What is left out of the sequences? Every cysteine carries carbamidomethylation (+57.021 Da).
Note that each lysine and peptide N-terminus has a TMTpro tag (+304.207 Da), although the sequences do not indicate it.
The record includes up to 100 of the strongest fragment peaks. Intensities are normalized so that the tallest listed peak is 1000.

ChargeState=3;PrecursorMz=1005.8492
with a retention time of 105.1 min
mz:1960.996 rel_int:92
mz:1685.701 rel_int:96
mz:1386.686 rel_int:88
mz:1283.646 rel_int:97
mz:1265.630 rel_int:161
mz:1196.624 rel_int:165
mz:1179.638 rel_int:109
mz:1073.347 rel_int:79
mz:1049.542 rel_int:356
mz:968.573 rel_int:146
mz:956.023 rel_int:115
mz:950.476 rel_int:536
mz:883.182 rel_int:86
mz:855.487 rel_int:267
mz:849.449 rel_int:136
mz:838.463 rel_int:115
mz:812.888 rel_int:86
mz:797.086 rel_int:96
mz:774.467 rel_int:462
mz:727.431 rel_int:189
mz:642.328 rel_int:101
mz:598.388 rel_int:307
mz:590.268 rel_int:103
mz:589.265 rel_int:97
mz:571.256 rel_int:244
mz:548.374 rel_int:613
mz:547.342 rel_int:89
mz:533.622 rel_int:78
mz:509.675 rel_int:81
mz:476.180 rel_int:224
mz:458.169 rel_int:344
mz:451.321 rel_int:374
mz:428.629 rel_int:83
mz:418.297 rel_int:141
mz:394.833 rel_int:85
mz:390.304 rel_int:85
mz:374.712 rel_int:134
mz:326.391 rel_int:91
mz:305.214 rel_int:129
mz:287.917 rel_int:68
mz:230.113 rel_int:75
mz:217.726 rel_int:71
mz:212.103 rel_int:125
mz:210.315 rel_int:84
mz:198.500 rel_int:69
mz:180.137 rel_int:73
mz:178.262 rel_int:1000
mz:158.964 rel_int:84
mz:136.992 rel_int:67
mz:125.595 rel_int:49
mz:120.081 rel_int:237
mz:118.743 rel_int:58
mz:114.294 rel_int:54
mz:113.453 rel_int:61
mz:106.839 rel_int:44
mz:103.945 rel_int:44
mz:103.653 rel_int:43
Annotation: immonium F = 120.081, tag ion = 305.214, a1 = 390.304, b1 = 418.297, y1 = 451.321, b2 = 547.342, y2 = 598.388, y3 = 727.431, y4-NH3 = 838.463, y4 = 855.487, b7 = 950.476, y5 = 968.573, b8 = 1049.542, b9 = 1196.624, b10-H2O = 1265.630, b10 = 1283.646
Peptide call: IEGGSSN[Deamidated]VFSMFEQTQIQEFK, 98%
Chemical formula: C122[13C]14H209N27[15N]4O43S
Monoisotopic mass: 3014.5192 Da
Share of listed intensity explained: 37%
Bond coverage: 11 of 20
Measured neutral mass: 3014.526 Da
Order not fixed by the main ion series: G3-N7, M11-Q16

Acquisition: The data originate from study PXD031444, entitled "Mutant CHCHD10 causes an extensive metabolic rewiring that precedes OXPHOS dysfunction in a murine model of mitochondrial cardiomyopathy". The sample material stems from Mus musculus. Experimental condition: material: heart. The peptides result from digestion with trypsin. Fragmentation: HCD; instrument: Orbitrap Fusion Lumos.